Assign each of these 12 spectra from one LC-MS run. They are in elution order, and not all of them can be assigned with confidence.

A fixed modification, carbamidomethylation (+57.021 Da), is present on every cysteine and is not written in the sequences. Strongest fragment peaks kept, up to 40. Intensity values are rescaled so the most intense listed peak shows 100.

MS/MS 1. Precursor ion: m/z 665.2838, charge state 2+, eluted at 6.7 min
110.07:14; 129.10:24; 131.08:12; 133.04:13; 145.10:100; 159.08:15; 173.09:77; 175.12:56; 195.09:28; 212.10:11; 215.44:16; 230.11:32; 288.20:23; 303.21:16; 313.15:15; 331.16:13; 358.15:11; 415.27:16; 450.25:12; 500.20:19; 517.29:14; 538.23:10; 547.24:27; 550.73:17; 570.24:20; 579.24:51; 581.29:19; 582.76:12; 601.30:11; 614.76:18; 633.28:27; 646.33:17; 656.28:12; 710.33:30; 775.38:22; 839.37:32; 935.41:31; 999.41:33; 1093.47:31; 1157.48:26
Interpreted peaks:
175.12 y(1) +R
303.21 y(2) +K
450.25 y(3) +M[Oxidation]
581.29 y(4) +M
710.33 y(5) +E
839.37 y(6) +E
999.41 y(7) +C
500.20 y(7)(2+)
550.73 y(8)(2+) +T
1157.48 y(9) +G
579.24 y(9)(2+)
614.76 y(10)(2+) +A
173.09 b(2) +TA
230.11 b(3) +G
331.16 b(4) +T
517.29 y(4)-64
646.33 y(5)-64
775.38 y(6)-64
935.41 y(7)-64
1093.47 y(9)-64
547.24 y(9)-64(2+)
570.24 y(9)-18(2+)
582.76 y(10)-64(2+)
212.10 b(3)-18
313.15 b(4)-18
145.10 a(2)
633.28 prec-64(2+)
656.28 prec-18(2+)
131.08 GT-28 internal
159.08 GT internal
133.04 imm(C(cam))
Assignment: TAGTCEEMM[Oxidation]KR
Est. probability: 0.95
Molecular formula: C50H88N16O20S3 | Error: +0.6 ppm | Intensity explained: 85% | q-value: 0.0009 | Peptide ends: one end was not made by the enzyme

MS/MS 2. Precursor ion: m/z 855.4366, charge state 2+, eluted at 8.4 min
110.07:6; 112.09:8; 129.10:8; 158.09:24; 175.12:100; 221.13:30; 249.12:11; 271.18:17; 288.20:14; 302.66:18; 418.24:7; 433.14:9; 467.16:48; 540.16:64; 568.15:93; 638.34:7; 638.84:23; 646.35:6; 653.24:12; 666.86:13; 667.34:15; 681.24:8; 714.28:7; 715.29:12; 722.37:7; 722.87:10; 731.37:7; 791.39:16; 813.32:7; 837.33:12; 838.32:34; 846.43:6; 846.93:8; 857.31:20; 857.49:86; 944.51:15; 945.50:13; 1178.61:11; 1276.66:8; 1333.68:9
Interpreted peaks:
418.24 y(3) +RDK
646.35 y(5) +VE
945.50 y(8) +GIQ[Deamidated]
1276.66 y(11) +PPH
638.84 y(11)(2+)
1333.68 y(12) +G
667.34 y(12)(2+)
731.37 y(13)(2+) +Q
249.12 b(2) +TF
129.10 y(1)-18
722.37 y(13)-18(2+)
722.87 y(13)-17(2+)
221.13 a(2)
846.43 prec-18(2+)
110.07 imm(H)
112.09 imm(R-17)
846.93 prec-18(2+) isotope
Assignment: TFQGPPHGIQ[Deamidated]VERDK
Est. probability: 0.60

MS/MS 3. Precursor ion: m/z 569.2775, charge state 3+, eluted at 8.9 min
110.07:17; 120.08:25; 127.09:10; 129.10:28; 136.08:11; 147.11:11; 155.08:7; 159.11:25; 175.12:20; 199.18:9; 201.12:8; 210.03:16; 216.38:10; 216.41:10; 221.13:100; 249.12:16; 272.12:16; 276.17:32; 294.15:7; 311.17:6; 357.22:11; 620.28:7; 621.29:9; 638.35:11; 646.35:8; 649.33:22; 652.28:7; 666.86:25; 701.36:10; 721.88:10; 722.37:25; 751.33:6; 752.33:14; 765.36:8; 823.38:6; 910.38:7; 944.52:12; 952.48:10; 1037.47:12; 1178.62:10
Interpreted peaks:
175.12 y(1) +R
276.17 y(2) +T
652.28 y(5) +M[Oxidation]ND
765.36 y(6) +L
311.17 b(3) +NPV
620.28 b(6) +HN[Deamidated]G
701.36 y(6)-64
621.29 y(11)-17(2+)
294.15 b(3)-17
110.07 imm(H)
Assignment: NPVHN[Deamidated]GHALLM[Oxidation]NDTR
Est. probability: 0.70

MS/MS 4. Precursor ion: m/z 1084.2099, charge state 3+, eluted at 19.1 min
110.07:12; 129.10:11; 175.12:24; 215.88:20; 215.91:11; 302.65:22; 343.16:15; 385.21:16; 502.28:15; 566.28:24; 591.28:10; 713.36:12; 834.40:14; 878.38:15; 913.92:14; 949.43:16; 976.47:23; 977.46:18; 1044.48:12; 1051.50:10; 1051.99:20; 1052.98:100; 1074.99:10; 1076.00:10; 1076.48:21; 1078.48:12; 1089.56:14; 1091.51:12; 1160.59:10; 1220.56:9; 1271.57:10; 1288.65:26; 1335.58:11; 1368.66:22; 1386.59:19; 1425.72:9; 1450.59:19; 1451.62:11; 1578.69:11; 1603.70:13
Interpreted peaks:
175.12 y(1) +R
976.47 y(9)
1089.56 y(10) +L
1160.59 y(11) +A
1288.65 y(13) +GA
1425.72 y(14) +H
713.36 y(14)(2+)
385.21 b(4)-18
343.16 NEV internal
110.07 imm(H)
Assignment: VTTTIGFGSPNKANSYSVHGAALGTNEVEATR with an M+1 precursor
Est. probability: 0.25
Lower-ranked matches: VTTTIGFGSPNKAN[Deamidated]SYSVHGAALGTNEVEATR (0.15); VTTTIGFGSPN[Deamidated]KANSYSVHGAALGTNEVEATR (0.15)

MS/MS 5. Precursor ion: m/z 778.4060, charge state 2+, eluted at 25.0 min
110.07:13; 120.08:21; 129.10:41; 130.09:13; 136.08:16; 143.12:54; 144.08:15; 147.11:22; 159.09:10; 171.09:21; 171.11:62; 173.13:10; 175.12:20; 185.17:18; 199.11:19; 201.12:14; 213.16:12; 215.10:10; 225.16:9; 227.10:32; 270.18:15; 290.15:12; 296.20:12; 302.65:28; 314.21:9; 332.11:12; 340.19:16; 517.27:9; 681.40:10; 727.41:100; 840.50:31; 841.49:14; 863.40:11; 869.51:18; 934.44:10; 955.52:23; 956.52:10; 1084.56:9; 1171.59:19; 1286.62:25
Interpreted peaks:
175.12 y(1) +R
290.15 y(2) +S[Formyl]
517.27 y(4) +NI
727.41 y(6) +PL
840.50 y(7) +L
955.52 y(8) +D
1084.56 y(9) +E
1171.59 y(10) +S
1286.62 y(11) +D
171.11 b(2) +GI
270.18 b(3) +V
143.12 a(2)
185.17 IV-28 internal
213.16 IV internal
215.10 VD internal
332.11 DSE internal
Assignment: GIVDSEDLPLNIS[Formyl]R
Est. probability: 0.90
Molecular formula: C66H110N18O25 | Error: +5.5 ppm | Intensity explained: 52% | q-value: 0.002

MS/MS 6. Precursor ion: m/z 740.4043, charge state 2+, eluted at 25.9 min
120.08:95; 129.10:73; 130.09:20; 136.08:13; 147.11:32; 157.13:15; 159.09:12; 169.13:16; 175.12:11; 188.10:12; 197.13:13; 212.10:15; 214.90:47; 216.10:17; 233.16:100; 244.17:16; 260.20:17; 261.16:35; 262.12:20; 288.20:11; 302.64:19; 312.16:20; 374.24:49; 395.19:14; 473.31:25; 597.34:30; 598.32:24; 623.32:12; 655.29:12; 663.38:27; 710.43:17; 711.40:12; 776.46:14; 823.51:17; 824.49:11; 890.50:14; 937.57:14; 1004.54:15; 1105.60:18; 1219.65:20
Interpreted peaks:
147.11 y(1) +K
260.20 y(2) +L
374.24 y(3) +N
473.31 y(4) +V
663.38 y(5) +W[Trp->Kynurenin]
776.46 y(6) +L
890.50 y(7) +N
1004.54 y(8) +N
1105.60 y(9) +T
1219.65 y(10) +N
261.16 b(2) +IF
129.10 y(1)-18
130.09 y(1)-17
233.16 a(2)
188.10 NT-28 internal
216.10 NT internal
262.12 FN internal
120.08 imm(F)
159.09 imm(W)
Assignment: IFNTNNLW[Trp->Kynurenin]VNLK
Est. probability: 0.90
Molecular formula: C68H106N18O19 | Error: +4.0 ppm | Intensity explained: 63% | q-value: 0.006

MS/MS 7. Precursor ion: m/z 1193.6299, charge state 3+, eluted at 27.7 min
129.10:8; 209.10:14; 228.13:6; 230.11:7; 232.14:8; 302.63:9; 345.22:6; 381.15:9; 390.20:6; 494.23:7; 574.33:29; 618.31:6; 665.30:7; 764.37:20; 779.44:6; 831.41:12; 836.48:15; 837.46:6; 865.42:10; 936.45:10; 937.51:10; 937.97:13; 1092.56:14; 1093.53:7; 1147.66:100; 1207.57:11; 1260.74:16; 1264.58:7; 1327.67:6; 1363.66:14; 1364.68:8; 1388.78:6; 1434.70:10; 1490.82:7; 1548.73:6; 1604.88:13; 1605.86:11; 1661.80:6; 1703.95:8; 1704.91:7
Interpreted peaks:
232.14 y(2) +GR
345.22 y(3) +I
779.44 y(7)
836.48 y(8) +G
937.51 y(9) +T
1147.66 y(11) +PL
574.33 y(11)(2+)
1260.74 y(12) +I
1388.78 y(13) +Q
1604.88 y(15) +DT
1703.95 y(16) +V
209.10 b(2) +HA
381.15 b(4) +GD
494.23 b(5) +L
665.30 b(7) +GN
764.37 b(8) +V
865.42 b(9) +T
936.45 b(10) +A
1092.56 b(12) +GV
1207.57 b(13) +D
1264.58 b(14) +G
1363.66 b(15) +V
1434.70 b(16) +A
1548.73 b(17) +N
1661.80 b(18) +I
831.41 b(18)(2+)
937.97 b(20)(2+) +NV
228.13 NI internal
230.11 TQ internal
Assignment: HAGDLGNVTAGVDGVANINVVDTQIPLTGPHSIIGR with an M+1 precursor
Est. probability: 0.50
Lower-ranked matches: HAGDLGNVTAGVDGVANINVVDTQ[Deamidated]IPLTGPHSIIGR (0.45)

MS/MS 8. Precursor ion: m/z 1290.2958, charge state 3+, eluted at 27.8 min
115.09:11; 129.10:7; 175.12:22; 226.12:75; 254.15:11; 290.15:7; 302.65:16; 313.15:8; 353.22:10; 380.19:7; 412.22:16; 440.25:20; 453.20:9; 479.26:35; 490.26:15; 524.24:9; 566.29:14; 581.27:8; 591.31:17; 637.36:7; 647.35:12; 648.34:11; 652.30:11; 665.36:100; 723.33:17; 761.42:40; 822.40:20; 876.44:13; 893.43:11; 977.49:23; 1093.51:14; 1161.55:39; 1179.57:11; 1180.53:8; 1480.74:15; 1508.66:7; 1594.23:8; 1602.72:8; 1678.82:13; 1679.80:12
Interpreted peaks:
175.12 y(1) +R
290.15 y(2) +D
490.26 y(4) +SL
591.31 y(5) +T
761.42 y(7) +GL
876.44 y(8) +D
977.49 y(9) +T
1678.82 y(14)
412.22 b(4)
566.29 b(6) +PG
665.36 b(7) +V
1594.23 y(31)-17(2+)
647.35 b(7)-18
648.34 b(7)-17
637.36 a(7)
226.12 PQ internal
254.15 PGV internal
313.15 SPQ internal
380.19 PQPG internal
453.20 PPEE internal
479.26 PQPGV internal
524.24 PPEEA internal
Assignment: VSPQPGVPPEEAGAAVAAESSTGTWTT[Formyl]VWTDGLTSLDR
Est. probability: 0.15
Lower-ranked matches: VSPQPGVPPEEAGAAVAAESSTGTWT[Formyl]TVWTDGLTSLDR (0.15)

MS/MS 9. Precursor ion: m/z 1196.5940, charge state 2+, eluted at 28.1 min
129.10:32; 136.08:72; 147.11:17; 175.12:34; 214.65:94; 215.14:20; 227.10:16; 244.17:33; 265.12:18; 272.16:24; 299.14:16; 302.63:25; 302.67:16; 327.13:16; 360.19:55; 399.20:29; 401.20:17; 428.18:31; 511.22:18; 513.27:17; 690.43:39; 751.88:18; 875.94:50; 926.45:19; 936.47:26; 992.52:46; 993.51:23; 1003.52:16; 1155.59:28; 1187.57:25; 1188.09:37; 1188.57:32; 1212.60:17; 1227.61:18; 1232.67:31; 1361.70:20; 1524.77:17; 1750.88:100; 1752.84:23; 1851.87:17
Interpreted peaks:
175.12 y(1) +R
690.43 y(6)
1003.52 y(9) +DTD[Dehydrated]
1232.67 y(11) +TK
1361.70 y(12) +E
1524.77 y(13) +Y
1750.88 y(15) +PE
875.94 y(15)(2+)
926.45 y(16)(2+) +T
215.14 b(2) +LT
360.19 b(3)-18
1187.57 prec-18(2+)
1188.09 prec-17(2+)
227.10 PE internal
265.12 TY internal
299.14 YY-28 internal
327.13 YY internal
428.18 TYY internal
136.08 imm(Y)
Assignment: LTYYTPEYETKDTD[Dehydrated]ILAAFR
Est. probability: 0.15
Lower-ranked matches: LTYYTPEYETKD[Dehydrated]TDILAAFR (0.15); LTYYTPEYETKDT[Dehydrated]DILAAFR (0.10)

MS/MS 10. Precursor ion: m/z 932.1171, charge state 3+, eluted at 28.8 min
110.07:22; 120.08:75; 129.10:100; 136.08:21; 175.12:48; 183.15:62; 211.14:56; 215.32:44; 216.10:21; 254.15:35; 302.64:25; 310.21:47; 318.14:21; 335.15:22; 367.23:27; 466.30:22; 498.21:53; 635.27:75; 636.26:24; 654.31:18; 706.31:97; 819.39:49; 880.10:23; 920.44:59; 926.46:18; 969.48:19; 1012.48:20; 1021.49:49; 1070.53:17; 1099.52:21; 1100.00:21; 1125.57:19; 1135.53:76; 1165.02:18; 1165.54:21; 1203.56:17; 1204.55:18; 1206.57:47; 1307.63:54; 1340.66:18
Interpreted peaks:
175.12 y(1) +R
335.15 y(2) +C
498.21 y(3) +Y
635.27 y(4) +H
318.14 y(4)(2+)
706.31 y(5) +A
819.39 y(6) +L
920.44 y(7) +T
1021.49 y(8) +T
1135.53 y(9) +N
1206.57 y(10) +A
1307.63 y(11) +T
654.31 y(11)(2+)
1099.52 y(19)(2+)
1165.02 y(20)(2+) +M
254.15 b(3) +GVP
367.23 b(4) +I
466.30 b(5) +V
1012.48 b(9)
1125.57 b(10) +L
1340.66 b(13) +TGG
129.10 a(2)
926.46 prec-17(3+)
183.15 PI-28 internal
211.14 PI internal
216.10 NT internal
310.21 VPI internal
110.07 imm(H)
120.08 imm(F)
136.08 imm(Y)
Assignment: GVPIVMHDYLTGGFTANTTLAHYCR
Est. probability: 0.99
Molecular formula: C124H188N34O36S2 | Error: -2.6 ppm | Intensity explained: 85% | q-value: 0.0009 | Peptide ends: one end was not made by the enzyme

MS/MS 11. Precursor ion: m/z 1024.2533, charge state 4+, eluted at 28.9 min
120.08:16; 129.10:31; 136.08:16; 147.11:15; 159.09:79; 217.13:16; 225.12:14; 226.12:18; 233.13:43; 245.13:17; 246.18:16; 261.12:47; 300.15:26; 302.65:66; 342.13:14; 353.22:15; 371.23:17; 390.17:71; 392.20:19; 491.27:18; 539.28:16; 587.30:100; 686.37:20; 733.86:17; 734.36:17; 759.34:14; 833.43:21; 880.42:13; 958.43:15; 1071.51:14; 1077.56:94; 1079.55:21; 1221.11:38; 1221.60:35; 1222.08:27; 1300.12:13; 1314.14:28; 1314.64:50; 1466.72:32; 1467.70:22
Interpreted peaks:
147.11 y(1) +K
246.18 y(2) +V
587.30 y(5) +PED
686.37 y(6) +V
833.43 y(7) +F
1077.56 y(9) +PF
539.28 y(9)(2+)
1466.72 y(12) +PYE
733.86 y(12)(2+)
759.34 b(7)
958.43 b(10) +GAA
1071.51 b(11) +L
1314.14 b(25)(2+)
129.10 y(1)-18
217.13 PF-28 internal
233.13 PY-28 internal
245.13 PF internal
261.12 PY internal
300.15 VEA internal
342.13 PED internal
390.17 PYE internal
392.20 PFF internal
491.27 PFFV internal
120.08 imm(F)
136.08 imm(Y)
159.09 imm(W)
734.36 y(12)(2+) isotope
1314.64 b(25)(2+) isotope
Assignment: ANSYSVHGAALGTNEVEATRQNLGWPYEPFFVPEDVK with an M+1 precursor
Est. probability: 0.85
Molecular formula: C185H270N48O58 | Intensity explained: 75% | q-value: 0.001

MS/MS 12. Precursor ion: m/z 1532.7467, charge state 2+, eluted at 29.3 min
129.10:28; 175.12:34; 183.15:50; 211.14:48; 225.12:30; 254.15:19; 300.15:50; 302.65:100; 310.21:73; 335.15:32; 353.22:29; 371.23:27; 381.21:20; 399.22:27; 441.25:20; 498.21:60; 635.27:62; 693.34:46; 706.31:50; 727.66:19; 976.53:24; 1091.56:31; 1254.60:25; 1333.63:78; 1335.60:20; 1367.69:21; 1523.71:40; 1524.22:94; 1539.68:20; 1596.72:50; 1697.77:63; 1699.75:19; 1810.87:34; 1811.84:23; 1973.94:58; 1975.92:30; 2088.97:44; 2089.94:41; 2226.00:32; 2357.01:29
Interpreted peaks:
175.12 y(1) +R
335.15 y(2) +C
498.21 y(3) +Y
635.27 y(4) +H
706.31 y(5) +A
1335.60 y(11)
1539.68 y(13) +GF
1596.72 y(14) +G
1697.77 y(15) +T
1810.87 y(16) +L
1973.94 y(17) +Y
2088.97 y(18) +D
2226.00 y(19) +H
2357.01 y(20) +M
1333.63 y(23)(2+) +PIV
300.15 b(3) +ELG
399.22 b(4) +V
976.53 b(9)
1091.56 b(10) +D
1254.60 b(11) +Y
1367.69 b(12) +L
225.12 b(2)-18
381.21 b(4)-18
371.23 a(4)
1523.71 prec-18(2+)
1524.22 prec-17(2+)
183.15 PI-28 internal
211.14 PI internal
254.15 GVP internal
310.21 VPI internal
441.25 PIVM internal
693.34 PIVMHD internal
Assignment: ELGVPIVMHDYLTGGFTANTT[Formyl]LAHYCR
Est. probability: 0.30
Lower-ranked matches: ELGVPIVMHDYLTGGFTANT[Formyl]TLAHYCR (0.30); ELGVPIVMHDYLTGGFT[Formyl]ANTTLAHYCR (0.25)

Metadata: The origin of the sample is Brachypodium distachyon. The study looks for proteins that interact with the Brachypodium distachyon Regulator of Stress and Flowering protein (BdRFS) in healthy leaf tissue. An N-terminally His-SUMO-tagged BdRFS, truncated by its first 45 residues to make it soluble, was used as bait for co-immunoprecipitation, and the eluted proteins were identified by LC-MS/MS. Conditions of this sample: material: leaf; health: healthy; extract: co-immunoprecipitation eluate, in-gel trypsin digest. Digested with trypsin. Instrument: Q Exactive HF; fragmentation: HCD.